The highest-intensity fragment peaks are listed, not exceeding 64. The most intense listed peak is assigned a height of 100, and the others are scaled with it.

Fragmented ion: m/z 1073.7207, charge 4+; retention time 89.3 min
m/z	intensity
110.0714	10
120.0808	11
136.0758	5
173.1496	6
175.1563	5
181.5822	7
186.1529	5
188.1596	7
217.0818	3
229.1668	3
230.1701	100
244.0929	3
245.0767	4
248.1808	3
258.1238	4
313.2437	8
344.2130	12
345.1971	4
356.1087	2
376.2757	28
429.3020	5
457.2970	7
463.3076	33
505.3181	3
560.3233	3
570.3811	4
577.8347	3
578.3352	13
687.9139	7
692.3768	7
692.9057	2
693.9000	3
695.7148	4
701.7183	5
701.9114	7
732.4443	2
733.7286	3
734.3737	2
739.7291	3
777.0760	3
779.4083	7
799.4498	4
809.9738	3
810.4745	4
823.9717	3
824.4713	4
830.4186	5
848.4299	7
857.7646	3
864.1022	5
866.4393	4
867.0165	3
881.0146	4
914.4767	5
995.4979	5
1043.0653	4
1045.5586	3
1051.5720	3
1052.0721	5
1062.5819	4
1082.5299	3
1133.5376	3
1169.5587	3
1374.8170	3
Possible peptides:
1. (tmt)-SRQGTQASK(tmt)PFLS(ph)SADNEEDEES(ph)SFS(ph)SNDSK(tmt)	speculative
2. (tmt)-SRQGTQASK(tmt)PFLSS(ph)ADNEEDEES(ph)SFS(ph)SNDSK(tmt)	speculative
3. (tmt)-SRQGTQASK(tmt)PFLS(ph)SADNEEDEES(ph)S(ph)FSSNDSK(tmt)	speculative
4. (tmt)-SRQGTQASK(tmt)PFLSS(ph)ADNEEDEES(ph)S(ph)FSSNDSK(tmt)	speculative
Same sequence; the site is what is uncertain.
Precursor neutral mass: 4290.854 Da
Explained peaks (best match): 120.08 is immonium F, 230.17 is whole tag, 376.28 is y1, 463.31 is y2, 560.32 is y3-18, 578.34 is y3, 692.38 is y4, 692.91 is b9-18^2, 701.91 is b9^2, 779.41 is y5, 823.97 is b11^2, 824.47 is b11^2 isotope, 848.43 is y6-98, 995.50 is y7-98, 1045.56 is b8, 1051.57 is b16-98^2, 1052.07 is b16-98^2 isotope, 1082.53 is y8-98

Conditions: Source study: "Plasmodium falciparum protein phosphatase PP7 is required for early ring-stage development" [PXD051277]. Organism of origin: Plasmodium falciparum 3D7. Sample conditions: strain: 3D7 DiCre PP7-HA:loxP; material: schizonts (saponin-lysed parasite pellet); medium: RPMI 1640 with Albumax II in human erythrocytes; extract: SMOAC phosphopeptide enrichment, basic reversed-phase fractionation; tmt channels: vehicle (DMSO) vs rapamycin-induced PP7 disruption, 5 each; fraction: fraction 4. The protease used was trypsin. The instrument was Orbitrap Eclipse, and the fragmentation method was HCD.